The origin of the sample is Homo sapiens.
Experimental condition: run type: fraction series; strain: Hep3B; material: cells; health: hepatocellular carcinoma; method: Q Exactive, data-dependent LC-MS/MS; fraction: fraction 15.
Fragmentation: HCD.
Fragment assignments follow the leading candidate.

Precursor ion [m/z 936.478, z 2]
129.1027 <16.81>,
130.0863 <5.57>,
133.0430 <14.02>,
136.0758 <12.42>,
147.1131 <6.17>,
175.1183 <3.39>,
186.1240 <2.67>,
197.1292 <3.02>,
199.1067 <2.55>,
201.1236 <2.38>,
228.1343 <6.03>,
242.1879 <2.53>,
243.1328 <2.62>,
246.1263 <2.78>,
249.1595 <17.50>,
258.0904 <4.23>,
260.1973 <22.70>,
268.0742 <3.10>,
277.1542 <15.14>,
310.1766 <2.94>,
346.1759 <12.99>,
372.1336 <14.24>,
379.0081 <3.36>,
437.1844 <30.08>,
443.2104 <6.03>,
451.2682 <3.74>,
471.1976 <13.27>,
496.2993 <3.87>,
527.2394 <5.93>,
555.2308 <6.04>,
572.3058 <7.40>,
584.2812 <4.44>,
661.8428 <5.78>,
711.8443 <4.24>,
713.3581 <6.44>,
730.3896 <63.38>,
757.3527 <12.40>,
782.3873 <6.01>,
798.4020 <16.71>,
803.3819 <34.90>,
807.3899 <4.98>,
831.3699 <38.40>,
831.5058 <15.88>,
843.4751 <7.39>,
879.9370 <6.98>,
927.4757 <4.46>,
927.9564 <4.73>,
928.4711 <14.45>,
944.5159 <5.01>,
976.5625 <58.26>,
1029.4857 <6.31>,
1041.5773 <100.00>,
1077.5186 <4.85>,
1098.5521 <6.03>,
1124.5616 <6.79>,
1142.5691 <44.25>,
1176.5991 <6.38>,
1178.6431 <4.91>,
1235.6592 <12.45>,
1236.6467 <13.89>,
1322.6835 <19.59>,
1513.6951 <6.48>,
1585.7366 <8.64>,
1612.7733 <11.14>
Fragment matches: y1 147.1131, y2 260.1973, y6 730.3896, y7 843.4751, y8 944.5159, y9 1041.5773, y10 1178.6431, y11 1235.6592, y12 1322.6835, y12^2 661.8428, y14^2 798.4020, y15^2 879.9370, b2 277.1542, b3 437.1844, b7 831.3699, b9 1029.4857, b10 1142.5691, b13 1513.6951, b13^2 757.3527, b14 1612.7733, y1-H2O 129.1027, y1-NH3 130.0863, y2-H2O 242.1879, y6-NH3 713.3581, b10-H2O 1124.5616, a2 249.1595, a7 803.3819, parent-H2O^2 927.4757, parent-NH3^2 927.9564, int(PT) 199.1067, int(LS) 201.1236, int(PC(cam)) 258.0904, int(PC(cam)N) 372.1336, Imm-C(cam) 133.0430, Imm-Y 136.0758
Interpretation: LYC(cam)LSGHPTLPC(cam)NVLK
Est. probability: 0.99
Competing matches: nothing close
Modifications: carbamidomethylation on C3 and carbamidomethylation on C12
Calculated monoisotopic mass: 1870.9434 Da
Share of listed intensity explained: 71%
Cleavages seen: 13 of 15
Taxon: Homo sapiens
Observed mass: 1870.941 Da